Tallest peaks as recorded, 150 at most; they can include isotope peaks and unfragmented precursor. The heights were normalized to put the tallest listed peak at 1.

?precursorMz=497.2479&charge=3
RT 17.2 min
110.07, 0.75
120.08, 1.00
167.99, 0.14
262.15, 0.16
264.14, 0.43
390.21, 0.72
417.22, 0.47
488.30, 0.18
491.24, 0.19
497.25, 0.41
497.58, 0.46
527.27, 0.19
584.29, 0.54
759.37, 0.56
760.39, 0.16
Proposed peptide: RPYVEGGFGHQSR - 99%
Modifications: none | Chemical formula: C65H96N22O19 | Intensity explained: 79% | Observed mass: 1488.722 Da | Cleavage: one end was not made by the enzyme
Fragment matches:
- 120.08: immonium F
- 110.07: immonium H
- 390.21: y3
- 759.37: b7
- 584.29: y5
- 417.22: b3
- 264.14: y4^2+
- 491.24: precursor-H2O^3+
- 527.27: y4
- 262.15: y2

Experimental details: Digestion was done with trypsin. Run on Q Exactive.